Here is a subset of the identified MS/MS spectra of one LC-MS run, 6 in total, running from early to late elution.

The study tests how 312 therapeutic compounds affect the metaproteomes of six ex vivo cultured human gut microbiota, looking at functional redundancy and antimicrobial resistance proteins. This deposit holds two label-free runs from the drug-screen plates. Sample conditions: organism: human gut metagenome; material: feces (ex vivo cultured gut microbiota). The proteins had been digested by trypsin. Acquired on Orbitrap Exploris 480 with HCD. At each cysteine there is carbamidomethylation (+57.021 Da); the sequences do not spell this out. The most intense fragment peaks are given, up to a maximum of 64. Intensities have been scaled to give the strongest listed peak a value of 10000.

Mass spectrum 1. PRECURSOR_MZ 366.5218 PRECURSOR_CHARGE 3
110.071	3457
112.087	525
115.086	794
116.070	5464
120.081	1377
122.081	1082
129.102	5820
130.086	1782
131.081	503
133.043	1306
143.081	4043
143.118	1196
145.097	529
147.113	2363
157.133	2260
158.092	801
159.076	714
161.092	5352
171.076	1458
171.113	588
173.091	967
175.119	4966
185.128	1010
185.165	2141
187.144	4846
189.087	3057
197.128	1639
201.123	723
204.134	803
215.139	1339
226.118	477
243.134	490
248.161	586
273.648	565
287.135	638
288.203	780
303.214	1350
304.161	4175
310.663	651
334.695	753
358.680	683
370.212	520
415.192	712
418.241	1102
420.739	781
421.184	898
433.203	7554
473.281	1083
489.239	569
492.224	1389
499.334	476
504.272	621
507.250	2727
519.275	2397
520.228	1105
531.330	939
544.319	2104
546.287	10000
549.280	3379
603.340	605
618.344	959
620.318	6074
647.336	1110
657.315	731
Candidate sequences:
#1 CPTAHIDRK, 90%
PTMs: only the fixed ones | Molecular formula: C45H76N16O14S | Precursor mass error: -1.1 ppm | Bond coverage: 7 of 8
Interpreted peaks:
110.07	immonium H
112.09	immonium R-NH3
129.10	y1-H2O
130.09	y1-NH3
133.04	a1
147.11	y1
303.21	y2
334.70	y5²⁺
370.21	y6²⁺
418.24	y3
420.74	y7²⁺
531.33	y4
549.28	parent²⁺

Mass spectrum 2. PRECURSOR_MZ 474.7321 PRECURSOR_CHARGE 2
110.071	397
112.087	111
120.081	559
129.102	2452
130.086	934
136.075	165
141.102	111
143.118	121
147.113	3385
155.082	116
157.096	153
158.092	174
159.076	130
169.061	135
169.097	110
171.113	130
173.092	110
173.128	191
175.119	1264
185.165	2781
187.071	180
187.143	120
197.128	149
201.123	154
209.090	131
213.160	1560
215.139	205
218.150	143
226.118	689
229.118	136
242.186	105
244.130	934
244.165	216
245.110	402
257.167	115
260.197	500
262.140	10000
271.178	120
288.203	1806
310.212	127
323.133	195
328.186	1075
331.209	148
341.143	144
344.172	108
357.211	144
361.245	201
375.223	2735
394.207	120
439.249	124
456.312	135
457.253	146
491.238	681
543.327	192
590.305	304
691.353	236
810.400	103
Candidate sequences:
#1 EGATVCGVR, 90%
PTMs: only the fixed ones | Molecular formula: C37H65N13O14S | Precursor mass error: +0.2 ppm | Bond coverage: 6 of 8
Interpreted peaks:
112.09	immonium R-NH3
158.09	y1-NH3
159.08	a2
169.06	b2-H2O
175.12	y1
187.07	b2
331.21	y3
341.14	b4-H2O
491.24	y4
590.31	y5
691.35	y6

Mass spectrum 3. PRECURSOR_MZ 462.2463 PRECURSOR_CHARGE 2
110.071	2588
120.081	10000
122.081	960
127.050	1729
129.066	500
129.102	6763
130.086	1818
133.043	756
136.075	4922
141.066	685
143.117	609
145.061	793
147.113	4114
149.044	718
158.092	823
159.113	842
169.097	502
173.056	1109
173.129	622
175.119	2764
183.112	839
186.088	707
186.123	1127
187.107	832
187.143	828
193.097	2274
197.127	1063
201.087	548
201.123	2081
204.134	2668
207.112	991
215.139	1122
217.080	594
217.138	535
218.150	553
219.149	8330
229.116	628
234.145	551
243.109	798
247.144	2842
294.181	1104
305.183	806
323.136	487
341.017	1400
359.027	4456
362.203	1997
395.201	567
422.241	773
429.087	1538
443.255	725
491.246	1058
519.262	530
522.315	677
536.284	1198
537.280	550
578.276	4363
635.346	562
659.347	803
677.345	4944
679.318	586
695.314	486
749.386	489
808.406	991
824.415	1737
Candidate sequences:
#1 VFVSEGTGK, 99%
PTMs: none | Molecular formula: C41H66N10O14 | Precursor mass error: +2.2 ppm | Bond coverage: 8 of 8
Interpreted peaks:
120.08	immonium F
129.10	y1-H2O
130.09	y1-NH3
147.11	y1
186.12	y2-H2O
187.11	y2-NH3
204.13	y2
217.08	int. SE
219.15	a2
247.14	b2
305.18	y3
362.20	y4
491.25	y5
578.28	y6
677.35	y7
824.42	y8

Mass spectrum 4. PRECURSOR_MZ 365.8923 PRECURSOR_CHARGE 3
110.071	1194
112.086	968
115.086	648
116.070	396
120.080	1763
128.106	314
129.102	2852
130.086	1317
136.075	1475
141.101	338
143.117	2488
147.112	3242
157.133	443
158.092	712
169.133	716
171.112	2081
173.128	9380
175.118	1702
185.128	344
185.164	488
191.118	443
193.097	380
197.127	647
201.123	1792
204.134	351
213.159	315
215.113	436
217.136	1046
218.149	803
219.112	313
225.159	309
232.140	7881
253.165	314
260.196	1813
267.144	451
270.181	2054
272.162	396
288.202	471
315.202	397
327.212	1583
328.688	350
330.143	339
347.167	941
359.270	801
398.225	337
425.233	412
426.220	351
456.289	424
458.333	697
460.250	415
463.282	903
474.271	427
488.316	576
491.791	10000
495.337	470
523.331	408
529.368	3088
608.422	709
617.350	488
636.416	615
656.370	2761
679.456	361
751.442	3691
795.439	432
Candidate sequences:
#1 IGIRPVIDGR, 99%
PTMs: none | Molecular formula: C48H86N16O13 | Precursor mass error: -0.9 ppm | Bond coverage: 7 of 9
Interpreted peaks:
112.09	immonium R-NH3
143.12	a2
158.09	y1-NH3
171.11	b2
175.12	y1
215.11	y2-NH3
232.14	y2
327.21	int. GIR
328.69	y6²⁺
330.14	y3-NH3
347.17	y3
398.23	y7-NH3²⁺
460.25	y4
463.28	y8²⁺
491.79	y9²⁺
608.42	a6
636.42	b6
656.37	y6
795.44	y7-NH3

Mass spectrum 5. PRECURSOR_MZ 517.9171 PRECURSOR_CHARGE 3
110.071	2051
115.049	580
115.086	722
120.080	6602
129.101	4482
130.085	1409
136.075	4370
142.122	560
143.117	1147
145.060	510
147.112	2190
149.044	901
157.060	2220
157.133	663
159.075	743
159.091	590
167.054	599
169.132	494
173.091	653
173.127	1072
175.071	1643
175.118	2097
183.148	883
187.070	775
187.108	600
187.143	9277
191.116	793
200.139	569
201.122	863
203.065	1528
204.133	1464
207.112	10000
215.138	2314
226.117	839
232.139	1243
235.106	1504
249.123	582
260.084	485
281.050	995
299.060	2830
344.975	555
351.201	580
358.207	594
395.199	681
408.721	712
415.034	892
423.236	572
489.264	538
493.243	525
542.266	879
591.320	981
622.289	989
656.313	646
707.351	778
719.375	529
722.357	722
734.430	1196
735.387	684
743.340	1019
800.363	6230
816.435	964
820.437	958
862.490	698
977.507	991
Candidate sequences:
#1 SDDGSLDQGGKLFGR, 90%
PTMs: none | Molecular formula: C64H102N20O25 | Precursor mass error: -1.9 ppm | Bond coverage: 6 of 14
Interpreted peaks:
120.08	immonium F
175.07	a2
175.12	y1
203.07	b2
232.14	y2
423.24	y8-NH3²⁺
489.26	y9²⁺
734.43	y7
862.49	y8
977.51	y9

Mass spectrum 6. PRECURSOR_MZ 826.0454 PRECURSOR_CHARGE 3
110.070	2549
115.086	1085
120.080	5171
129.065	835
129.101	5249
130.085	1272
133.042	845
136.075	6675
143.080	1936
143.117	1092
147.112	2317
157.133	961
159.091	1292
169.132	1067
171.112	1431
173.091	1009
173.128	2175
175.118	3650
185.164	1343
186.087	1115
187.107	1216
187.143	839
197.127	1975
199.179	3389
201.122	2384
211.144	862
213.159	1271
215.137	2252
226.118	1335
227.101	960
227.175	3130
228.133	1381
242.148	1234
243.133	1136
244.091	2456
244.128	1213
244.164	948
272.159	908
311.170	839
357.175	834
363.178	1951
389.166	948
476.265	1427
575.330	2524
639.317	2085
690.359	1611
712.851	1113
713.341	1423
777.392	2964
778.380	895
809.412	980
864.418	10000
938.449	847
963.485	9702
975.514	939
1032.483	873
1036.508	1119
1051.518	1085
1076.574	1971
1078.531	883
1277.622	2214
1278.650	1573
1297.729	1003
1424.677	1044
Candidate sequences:
#1 AATSESFGYNEDQIVSSDVIGMR, 99%
PTMs: none | Molecular formula: C104H162N28O40S | Precursor mass error: -3.2 ppm | Bond coverage: 11 of 22
Interpreted peaks:
115.09	a2
120.08	immonium F
136.08	immonium Y
143.08	b2
143.12	int. IG-CO
171.11	int. IG
173.09	int. AT
175.12	y1
185.16	int. IV-CO
187.11	int. VS
213.16	int. IV
226.12	b3-H2O
242.15	int. QI
244.09	int. NE
244.13	b3
357.18	int. DQI
363.18	y3
389.17	int. ATSE
476.27	y4
575.33	y5
690.36	y6
777.39	y7
864.42	y8
963.49	y9
1076.57	y10